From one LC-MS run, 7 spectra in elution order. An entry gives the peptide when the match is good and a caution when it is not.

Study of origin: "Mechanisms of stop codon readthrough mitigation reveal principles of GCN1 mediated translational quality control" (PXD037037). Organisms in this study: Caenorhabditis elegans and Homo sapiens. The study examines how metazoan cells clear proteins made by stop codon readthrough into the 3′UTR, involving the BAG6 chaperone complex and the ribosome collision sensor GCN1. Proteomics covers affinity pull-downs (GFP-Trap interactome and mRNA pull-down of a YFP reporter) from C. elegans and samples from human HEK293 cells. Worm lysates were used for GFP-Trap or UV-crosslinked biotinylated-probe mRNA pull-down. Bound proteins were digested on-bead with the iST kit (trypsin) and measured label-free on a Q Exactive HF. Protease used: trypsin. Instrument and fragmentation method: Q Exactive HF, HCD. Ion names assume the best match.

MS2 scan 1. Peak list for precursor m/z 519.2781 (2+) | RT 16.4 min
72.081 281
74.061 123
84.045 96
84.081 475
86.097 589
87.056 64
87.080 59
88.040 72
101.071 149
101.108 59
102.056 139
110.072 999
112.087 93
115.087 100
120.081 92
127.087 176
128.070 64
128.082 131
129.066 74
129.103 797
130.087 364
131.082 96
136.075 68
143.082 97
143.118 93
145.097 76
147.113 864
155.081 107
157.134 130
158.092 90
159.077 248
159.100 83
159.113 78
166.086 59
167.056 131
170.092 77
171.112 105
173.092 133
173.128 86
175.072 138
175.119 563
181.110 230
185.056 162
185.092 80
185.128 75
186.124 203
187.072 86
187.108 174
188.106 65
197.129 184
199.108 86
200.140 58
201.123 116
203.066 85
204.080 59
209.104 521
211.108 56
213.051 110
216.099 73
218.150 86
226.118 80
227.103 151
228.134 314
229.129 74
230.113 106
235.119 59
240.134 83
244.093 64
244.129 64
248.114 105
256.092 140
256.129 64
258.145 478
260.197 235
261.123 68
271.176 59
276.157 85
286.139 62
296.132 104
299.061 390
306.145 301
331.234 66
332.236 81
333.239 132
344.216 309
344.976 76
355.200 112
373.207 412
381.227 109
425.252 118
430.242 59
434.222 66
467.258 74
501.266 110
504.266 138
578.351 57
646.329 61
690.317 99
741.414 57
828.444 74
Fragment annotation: 147.113: y1+, 276.157: y2+, 373.207: y3+, 741.414: y7+, 828.444: y8+, 209.104: b2+, 296.132: b3+, 129.103: y1-H2O+, 130.087: y1-NH3+, 258.145: y2-H2O+, 355.200: y3-H2O+, 646.329: b7-H2O+, 181.110: a2+, 256.129: int ASP, 72.081: Imm-V, 74.061: Imm-T, 84.045: Imm-E-H2O, 84.081: Imm-K-NH3, 101.108: Imm-K, 102.056: Imm-E, 110.072: Imm-H
Peptide matches: {"HASPVATPEK via the M+1 peak": "98%"}
Calculated mass: 1035.5349 Da
Share of listed intensity explained: 40%

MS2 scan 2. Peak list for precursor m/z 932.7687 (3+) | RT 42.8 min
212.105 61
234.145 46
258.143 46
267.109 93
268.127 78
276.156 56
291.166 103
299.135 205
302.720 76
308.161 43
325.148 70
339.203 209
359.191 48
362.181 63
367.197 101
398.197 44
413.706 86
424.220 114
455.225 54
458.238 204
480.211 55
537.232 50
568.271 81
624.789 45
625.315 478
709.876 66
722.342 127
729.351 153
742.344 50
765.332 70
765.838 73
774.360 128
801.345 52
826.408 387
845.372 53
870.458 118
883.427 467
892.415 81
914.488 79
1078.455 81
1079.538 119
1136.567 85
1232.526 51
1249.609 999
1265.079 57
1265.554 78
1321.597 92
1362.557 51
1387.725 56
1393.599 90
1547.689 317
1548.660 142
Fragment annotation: 458.238: y4+, 729.351: y7+, 826.408: y8+, 413.706: y8++, 883.427: y9+, 1079.538: y11+, 1136.567: y12+, 1249.609: y13+, 625.315: y13++, 1265.079: y27++, 1321.597: y28++, 268.127: b3+, 325.148: b4+, 537.232: b6+, 722.342: b8+, 892.415: b10+, 1547.689: b17+, 1232.526: b14-NH3+, 765.332: b17-H2O++, 765.838: b17-NH3++, 299.135: int P[Oxidation]GQ, 367.197: int P[Oxidation]GPV, 424.220: int P[Oxidation]GPVG, 480.211: int PP[Oxidation]GPD, 568.271: int P[Oxidation]GPDGK
Peptide matches: {"GPP[Oxidation]GPDGKP[Oxidation]GADGNP[Oxidation]GQP[Oxidation]GPVGPP[Oxidation]GTPGER": "35%"}

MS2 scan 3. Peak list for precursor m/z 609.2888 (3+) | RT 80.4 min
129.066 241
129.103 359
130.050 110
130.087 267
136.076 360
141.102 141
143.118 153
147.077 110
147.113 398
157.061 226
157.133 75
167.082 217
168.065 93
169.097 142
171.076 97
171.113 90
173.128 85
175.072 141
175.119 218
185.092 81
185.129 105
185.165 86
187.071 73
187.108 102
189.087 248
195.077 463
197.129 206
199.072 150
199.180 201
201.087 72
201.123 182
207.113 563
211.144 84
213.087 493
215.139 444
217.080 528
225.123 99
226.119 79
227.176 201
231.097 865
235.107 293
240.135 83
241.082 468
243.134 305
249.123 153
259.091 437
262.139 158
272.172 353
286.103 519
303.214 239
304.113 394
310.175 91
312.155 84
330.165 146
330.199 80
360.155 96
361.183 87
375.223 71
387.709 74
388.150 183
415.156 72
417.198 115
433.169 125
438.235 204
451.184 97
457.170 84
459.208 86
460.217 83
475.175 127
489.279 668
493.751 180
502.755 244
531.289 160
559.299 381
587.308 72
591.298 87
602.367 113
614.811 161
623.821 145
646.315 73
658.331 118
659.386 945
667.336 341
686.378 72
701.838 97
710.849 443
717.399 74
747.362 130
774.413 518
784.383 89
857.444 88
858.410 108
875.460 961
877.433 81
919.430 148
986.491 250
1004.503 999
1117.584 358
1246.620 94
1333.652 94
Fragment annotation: 147.113: y1+, 303.214: y2+, 489.279: y4+, 602.367: y5+, 659.386: y6+, 330.199: y6++, 774.413: y7+, 387.709: y7++, 875.460: y8+, 438.235: y8++, 1004.503: y9+, 502.755: y9++, 1117.584: y10+, 559.299: y10++, 1246.620: y11+, 623.821: y11++, 1333.652: y12+, 667.336: y12++, 710.849: y13++, 784.383: y14++, 259.091: b2+, 129.103: y1-H2O+, 130.087: y1-NH3+, 857.444: y8-H2O+, 986.491: y9-H2O+, 493.751: y9-H2O++, 614.811: y11-H2O++, 658.331: y12-H2O++, 701.838: y13-H2O++, 241.082: b2-H2O+, 388.150: b3-H2O+, 475.175: b4-H2O+, 231.097: a2+, 143.118: int GL-CO, 147.077: int SS-CO, 157.061: int SS-H2O, 171.113: int GL, 175.072: int SS, 187.071: int GE, 207.113: int FS-CO, 215.139: int EI-CO, 225.123: int EI-H2O, 235.107: int FS, 243.134: int EI, 286.103: int SSE-H2O, 304.113: int SSE, 312.155: int SEI-H2O, 330.165: int SEI, 417.198: int SSEI, 451.184: int EFSS, 459.208: int SEIE
Peptide matches: {"EEFSSEIETN[Deamidated]GLGERK": "99%"}
Calculated mass: 1824.8378 Da
Share of listed intensity explained: 66%

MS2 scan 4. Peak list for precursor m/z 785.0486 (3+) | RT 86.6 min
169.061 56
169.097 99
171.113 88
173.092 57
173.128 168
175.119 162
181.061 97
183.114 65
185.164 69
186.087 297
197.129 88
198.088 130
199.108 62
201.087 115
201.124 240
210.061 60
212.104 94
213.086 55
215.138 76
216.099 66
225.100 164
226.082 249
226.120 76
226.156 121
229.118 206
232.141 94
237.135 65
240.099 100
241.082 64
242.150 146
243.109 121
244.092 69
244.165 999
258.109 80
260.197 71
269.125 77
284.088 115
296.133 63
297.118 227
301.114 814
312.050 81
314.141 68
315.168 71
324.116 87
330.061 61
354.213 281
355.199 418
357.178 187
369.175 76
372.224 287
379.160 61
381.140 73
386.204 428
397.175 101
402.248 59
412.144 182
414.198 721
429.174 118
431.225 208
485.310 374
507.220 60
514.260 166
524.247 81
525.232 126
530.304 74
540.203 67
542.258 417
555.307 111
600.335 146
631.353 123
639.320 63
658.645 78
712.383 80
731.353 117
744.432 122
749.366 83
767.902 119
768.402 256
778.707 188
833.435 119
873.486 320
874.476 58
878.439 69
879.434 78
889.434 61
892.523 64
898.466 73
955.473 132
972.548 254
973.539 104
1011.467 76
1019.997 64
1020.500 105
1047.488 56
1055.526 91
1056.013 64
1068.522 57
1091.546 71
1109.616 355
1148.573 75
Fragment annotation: 175.119: y1+, 232.141: y2+, 402.248: y4+, 530.304: y5+, 631.353: y6+, 744.432: y7+, 873.486: y8+, 972.548: y9+, 1109.616: y10+, 555.307: y10++, 712.383: y13++, 833.435: y15++, 955.473: y17++, 1019.997: y18++, 1055.526: y19++, 243.109: b2+, 314.141: b3+, 1011.467: b18++, 767.902: y14-NH3++, 889.434: y16-NH3++, 225.100: b2-H2O+, 226.082: b2-NH3+, 296.133: b3-H2O+, 297.118: b3-NH3+, 540.203: b5-H2O+, 778.707: prec-H2O+++, 315.168: int NSI, 768.402: y14-NH3++ iso1, 1020.500: y18++ iso1
Peptide matches: {"QNAEDENQNSIHVELTQAVGR via the M+1 peak": "99%"}
Calculated mass: 2351.1102 Da
Share of listed intensity explained: 27%

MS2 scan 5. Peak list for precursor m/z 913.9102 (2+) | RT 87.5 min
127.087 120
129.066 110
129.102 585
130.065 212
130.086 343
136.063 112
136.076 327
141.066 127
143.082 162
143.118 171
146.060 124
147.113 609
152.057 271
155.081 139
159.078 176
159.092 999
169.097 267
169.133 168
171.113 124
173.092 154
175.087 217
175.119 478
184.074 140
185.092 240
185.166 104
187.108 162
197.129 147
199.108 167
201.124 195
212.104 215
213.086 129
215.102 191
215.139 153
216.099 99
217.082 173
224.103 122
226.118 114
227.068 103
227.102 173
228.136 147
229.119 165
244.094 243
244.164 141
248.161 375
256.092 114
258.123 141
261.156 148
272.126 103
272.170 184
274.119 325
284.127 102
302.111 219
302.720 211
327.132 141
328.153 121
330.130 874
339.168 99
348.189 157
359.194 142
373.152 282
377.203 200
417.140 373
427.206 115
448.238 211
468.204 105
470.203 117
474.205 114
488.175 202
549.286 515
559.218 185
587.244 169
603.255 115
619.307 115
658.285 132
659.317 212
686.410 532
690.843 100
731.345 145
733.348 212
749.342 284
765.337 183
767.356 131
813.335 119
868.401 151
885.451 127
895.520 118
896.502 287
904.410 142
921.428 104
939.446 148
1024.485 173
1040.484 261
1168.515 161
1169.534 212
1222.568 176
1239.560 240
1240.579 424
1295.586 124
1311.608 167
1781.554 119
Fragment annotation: 147.113: y1+, 248.161: y2+, 377.203: y3+, 448.238: y4+, 549.286: y5+, 767.356: y6+, 868.401: y7+, 939.446: y8+, 1040.484: y9+, 1169.534: y10+, 1240.579: y11+, 1311.608: y12+, 749.342: y13++, 215.102: b2+, 330.130: b3+, 587.244: b5+, 658.285: b6+, 129.102: y1-H2O+, 130.086: y1-NH3+, 359.194: y3-H2O+, 921.428: y8-H2O+, 1222.568: y11-H2O+, 187.108: a2+, 272.126: int AAE, 373.152: int DWA, 417.140: int DDW, 488.175: int DDWA, 159.092: Imm-W
Peptide matches: {"VDDWAAETATW[Dioxidation]TAETK": "90%"}
Calculated mass: 1825.8006 Da
Share of listed intensity explained: 41%

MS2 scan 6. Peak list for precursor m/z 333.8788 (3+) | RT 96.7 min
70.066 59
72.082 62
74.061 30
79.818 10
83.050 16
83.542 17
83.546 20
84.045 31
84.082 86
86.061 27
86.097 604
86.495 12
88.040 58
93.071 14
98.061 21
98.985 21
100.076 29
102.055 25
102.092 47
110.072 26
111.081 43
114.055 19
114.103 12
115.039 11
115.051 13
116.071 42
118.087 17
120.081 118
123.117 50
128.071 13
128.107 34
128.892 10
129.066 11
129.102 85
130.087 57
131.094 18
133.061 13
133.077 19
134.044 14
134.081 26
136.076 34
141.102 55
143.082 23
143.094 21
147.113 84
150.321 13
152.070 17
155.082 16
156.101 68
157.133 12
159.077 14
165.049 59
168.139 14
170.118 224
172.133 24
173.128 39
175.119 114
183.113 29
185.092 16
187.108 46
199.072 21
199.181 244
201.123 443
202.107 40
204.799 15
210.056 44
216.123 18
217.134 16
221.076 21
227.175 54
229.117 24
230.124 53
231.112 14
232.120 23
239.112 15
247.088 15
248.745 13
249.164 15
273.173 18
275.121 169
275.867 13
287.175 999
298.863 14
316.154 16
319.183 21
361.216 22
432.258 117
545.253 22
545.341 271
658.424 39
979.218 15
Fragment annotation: 175.119: y1+, 361.216: y2+, 432.258: y3+, 545.341: y4+, 273.173: y4++, 658.424: y5+, 229.117: b2+, 88.040: a1+, 201.123: a2+, 86.097: Imm-L/I
Peptide matches: {"DILILAK[Carboxymethyl]R": "60%"}

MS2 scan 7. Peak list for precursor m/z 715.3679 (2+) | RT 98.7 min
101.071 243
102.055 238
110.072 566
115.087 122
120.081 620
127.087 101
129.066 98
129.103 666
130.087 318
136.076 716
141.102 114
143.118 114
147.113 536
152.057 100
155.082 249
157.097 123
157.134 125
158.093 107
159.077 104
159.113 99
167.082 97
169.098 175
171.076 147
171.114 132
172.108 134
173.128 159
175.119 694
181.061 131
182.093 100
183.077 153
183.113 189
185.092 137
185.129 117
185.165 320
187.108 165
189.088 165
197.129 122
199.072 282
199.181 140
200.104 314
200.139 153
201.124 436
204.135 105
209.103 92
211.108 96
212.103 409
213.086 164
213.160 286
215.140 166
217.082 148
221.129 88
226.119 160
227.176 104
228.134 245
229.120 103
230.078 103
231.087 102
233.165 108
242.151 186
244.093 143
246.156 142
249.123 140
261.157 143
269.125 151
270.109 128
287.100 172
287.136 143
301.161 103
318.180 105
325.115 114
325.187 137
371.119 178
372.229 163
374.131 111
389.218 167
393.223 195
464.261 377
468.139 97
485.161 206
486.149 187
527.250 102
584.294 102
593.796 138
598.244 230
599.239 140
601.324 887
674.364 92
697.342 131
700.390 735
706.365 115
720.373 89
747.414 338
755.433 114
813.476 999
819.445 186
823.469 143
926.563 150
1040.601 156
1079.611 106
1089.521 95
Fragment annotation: 175.119: y1+, 246.156: y2+, 393.223: y3+, 464.261: y4+, 601.324: y5+, 700.390: y6+, 813.476: y7+, 926.563: y8+, 1040.601: y9+, 217.082: b2+, 158.093: y1-NH3+, 584.294: y5-NH3+, 199.072: b2-H2O+, 371.119: b4-H2O+, 485.161: b5-H2O+, 486.149: b5-NH3+, 598.244: b6-H2O+, 599.239: b6-NH3+, 102.055: a1+, 189.088: a2+, 706.365: prec-NH3++, 287.100: int GDN, 374.131: int SGDN, 110.072: Imm-H, 120.081: Imm-F
Peptide matches: {"ESGDNILVHAFAR via the M+1 peak": "99%"}
Calculated mass: 1427.7157 Da
Share of listed intensity explained: 38%